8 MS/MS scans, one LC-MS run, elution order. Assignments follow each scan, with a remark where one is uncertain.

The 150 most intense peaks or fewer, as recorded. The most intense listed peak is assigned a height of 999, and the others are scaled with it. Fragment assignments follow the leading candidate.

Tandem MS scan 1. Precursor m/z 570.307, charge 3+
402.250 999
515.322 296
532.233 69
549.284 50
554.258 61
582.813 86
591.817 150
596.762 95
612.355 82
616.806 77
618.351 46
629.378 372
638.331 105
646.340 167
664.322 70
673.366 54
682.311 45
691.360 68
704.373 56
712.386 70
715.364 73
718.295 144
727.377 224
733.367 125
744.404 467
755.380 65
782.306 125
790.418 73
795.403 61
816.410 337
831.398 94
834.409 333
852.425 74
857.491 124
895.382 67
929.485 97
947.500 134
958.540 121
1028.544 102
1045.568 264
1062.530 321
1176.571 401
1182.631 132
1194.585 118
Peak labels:
402.250: y4
515.322: y5
629.378: y6
744.404: y7
857.491: y8
958.540: y9
1045.568: y10
1182.631: y11
591.817: y11^2
712.386: y13^2
790.418: y15^2
852.425: b8
1194.585: b11
612.355: y6-NH3
727.377: y7-NH3
1028.544: y10-NH3
582.813: y11-H2O^2
646.340: b6-H2O
733.367: b7-H2O
834.409: b8-H2O
947.500: b9-H2O
1062.530: b10-H2O
1176.571: b11-H2O
Top hit: EGVIQHSTIN[+0.9840]NLGIGR
Est. probability: 0.99
Monoisotopic mass: 1707.8904 Da
Backbone bonds with an ion: 10 of 15
Neutral mass: 1707.899 Da

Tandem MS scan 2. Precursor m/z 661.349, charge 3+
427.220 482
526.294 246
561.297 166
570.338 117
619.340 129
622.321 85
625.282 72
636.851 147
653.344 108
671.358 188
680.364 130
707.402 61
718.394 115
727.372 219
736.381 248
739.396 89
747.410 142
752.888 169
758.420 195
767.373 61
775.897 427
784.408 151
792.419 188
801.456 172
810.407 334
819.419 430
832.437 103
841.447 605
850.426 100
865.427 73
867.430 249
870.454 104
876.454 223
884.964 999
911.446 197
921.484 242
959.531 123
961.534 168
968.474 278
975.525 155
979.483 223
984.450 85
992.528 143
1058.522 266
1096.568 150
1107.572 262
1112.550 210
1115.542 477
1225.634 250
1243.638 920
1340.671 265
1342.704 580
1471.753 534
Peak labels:
625.282: y5
810.407: y6
867.430: y7
968.474: y8
1115.542: y9
1243.638: y10
622.321: y10^2
1342.704: y11
1471.753: y12
736.381: y12^2
841.447: y14^2
561.297: y14^3
884.964: y15^2
739.396: b7
1225.634: y10-H2O
727.372: y12-H2O^2
784.408: y13-NH3^2
832.437: y14-H2O^2
876.454: y15-NH3^2
427.220: internal SPIE
Top hit: NVSPIEVKFTGK[+57.0215]QSYDL
Est. probability: 0.45
Competing matches: NVSPIEVKFTGKQSYD[+57.0215]L (0.15); none of these (0.40)
The site of the modification is ambiguous.
Neutral mass: 1981.025 Da

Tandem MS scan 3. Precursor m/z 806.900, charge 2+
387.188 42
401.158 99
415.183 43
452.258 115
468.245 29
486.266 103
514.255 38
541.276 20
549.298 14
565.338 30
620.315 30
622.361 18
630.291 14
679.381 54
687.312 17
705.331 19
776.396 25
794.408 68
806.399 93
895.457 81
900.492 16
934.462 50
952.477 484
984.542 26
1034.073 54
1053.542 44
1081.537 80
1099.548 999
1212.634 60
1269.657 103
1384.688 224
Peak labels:
452.258: y4
565.338: y5
622.361: y6
679.381: y7
794.408: y8
895.457: y9
952.477: y10
1099.548: y11
1212.634: y12
1269.657: y13
1384.688: y14
514.255: b5
776.396: y8-H2O
934.462: y10-H2O
1081.537: y11-H2O
541.276: y11-H2O^2
415.183: internal EDGI
Top hit: VEDGIFGTS[+27.9949]GGIGFTK
Est. probability: 0.90
Monoisotopic mass: 1611.7781 Da
Backbone bonds with an ion: 11 of 15
Neutral mass: 1611.785 Da

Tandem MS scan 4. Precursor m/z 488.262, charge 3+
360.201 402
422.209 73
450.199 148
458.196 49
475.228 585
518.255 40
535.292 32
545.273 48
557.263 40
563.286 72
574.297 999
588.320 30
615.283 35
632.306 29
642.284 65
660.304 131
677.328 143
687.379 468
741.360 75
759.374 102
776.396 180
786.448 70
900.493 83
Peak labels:
360.201: y3
475.228: y4
574.297: y5
687.379: y6
786.448: y7
900.493: y8
450.199: b4
563.286: b5
677.328: b6
776.396: b7
458.196: y4-NH3
557.263: y5-NH3
545.273: b5-H2O
660.304: b6-NH3
759.374: b7-NH3
535.292: a5
Top hit: TSNFLNVLVDANR
Est. probability: 0.99
Monoisotopic mass: 1461.7576 Da
Backbone bonds with an ion: 7 of 12
Species: Arabidopsis thaliana
Neutral mass: 1461.764 Da

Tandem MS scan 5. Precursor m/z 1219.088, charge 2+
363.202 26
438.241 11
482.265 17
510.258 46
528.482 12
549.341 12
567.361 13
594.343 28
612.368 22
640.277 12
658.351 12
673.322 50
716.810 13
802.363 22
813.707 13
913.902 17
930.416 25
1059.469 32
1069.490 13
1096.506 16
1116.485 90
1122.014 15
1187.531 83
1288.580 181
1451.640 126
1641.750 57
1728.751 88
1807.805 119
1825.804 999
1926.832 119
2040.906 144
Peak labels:
510.258: y4
673.322: y5
802.363: y6
930.416: y7
1059.469: y8
1116.485: y9
1187.531: y10
1288.580: y11
1451.640: y12
1728.751: y14
1825.804: y15
1926.832: y16
2040.906: y17
612.368: b6
1807.805: y15-H2O
Top hit: IGILNTPSW[+3.9949]YTAGEQEYFTDK
Est. probability: 0.85
Competing matches: none of these (0.15)
Monoisotopic mass: 2436.1485 Da
Backbone bonds with an ion: 13 of 20
Neutral mass: 2436.161 Da

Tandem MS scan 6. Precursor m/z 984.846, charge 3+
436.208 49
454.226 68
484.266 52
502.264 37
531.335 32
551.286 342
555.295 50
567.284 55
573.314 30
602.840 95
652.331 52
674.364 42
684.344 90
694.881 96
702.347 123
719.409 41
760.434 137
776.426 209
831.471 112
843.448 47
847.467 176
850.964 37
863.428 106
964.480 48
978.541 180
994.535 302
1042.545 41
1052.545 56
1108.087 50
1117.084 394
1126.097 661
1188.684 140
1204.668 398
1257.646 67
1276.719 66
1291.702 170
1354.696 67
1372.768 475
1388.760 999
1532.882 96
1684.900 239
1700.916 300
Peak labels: -
Top hit: no confident match
Neutral mass: 2951.516 Da

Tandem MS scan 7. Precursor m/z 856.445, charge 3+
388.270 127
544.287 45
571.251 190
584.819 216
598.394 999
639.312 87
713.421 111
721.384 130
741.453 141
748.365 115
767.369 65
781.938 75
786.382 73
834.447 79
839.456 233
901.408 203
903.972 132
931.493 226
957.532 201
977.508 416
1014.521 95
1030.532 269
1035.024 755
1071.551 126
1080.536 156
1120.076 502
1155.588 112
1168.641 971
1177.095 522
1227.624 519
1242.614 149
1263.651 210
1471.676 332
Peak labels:
598.394: y6
713.421: y7
957.532: y9
1168.641: y12
584.819: y12^2
781.938: y15^2
839.456: y16^2
903.972: y17^2
977.508: y18^2
1035.024: y19^2
1120.076: y21^2
1177.095: y22^2
1227.624: y23^2
571.251: internal PGGPFD
Top hit: ITNGLDFEDKLH[+15.9949]PGGPFDPLGLAK
Est. probability: 0.70
Competing matches: none of these (0.30)
Neutral mass: 2566.313 Da

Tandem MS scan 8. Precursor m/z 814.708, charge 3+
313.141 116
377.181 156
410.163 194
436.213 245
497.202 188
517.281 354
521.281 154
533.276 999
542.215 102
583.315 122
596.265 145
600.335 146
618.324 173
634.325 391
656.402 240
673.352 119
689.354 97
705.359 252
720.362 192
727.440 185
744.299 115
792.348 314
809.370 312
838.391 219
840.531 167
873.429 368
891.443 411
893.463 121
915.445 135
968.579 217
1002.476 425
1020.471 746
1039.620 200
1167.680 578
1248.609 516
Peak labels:
533.276: y4
634.325: y5
705.359: y6
891.443: y7
809.370: b6
873.429: y7-H2O
1002.476: y8-H2O
792.348: b6-NH3
Top hit: WVDFFNPDSQSVEWATPW[+15.9949]SK
Est. probability: 0.25
Competing matches: WVDFFNPDSQSVEWATP[+15.9949]WSK (0.05); none of these (0.70)
The site of the modification is ambiguous.
Neutral mass: 2441.102 Da

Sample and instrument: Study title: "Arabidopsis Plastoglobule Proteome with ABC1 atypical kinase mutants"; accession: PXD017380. Organism(s): Arabidopsis thaliana. Thylakoids pelleted from leaf homogenate; plastoglobules released by sonication and floated on sucrose, lyophilized; SDS-PAGE, lanes cut into 7 or 9 slices, in-gel trypsin digestion; label-free nano-LC-MS/MS on Q Exactive. Experimental condition: strain: Col-0; time: 2.5 weeks growth; medium: soil, 16 hour photoperiod. Protease for the digest: trypsin. Acquisition was done on Q Exactive.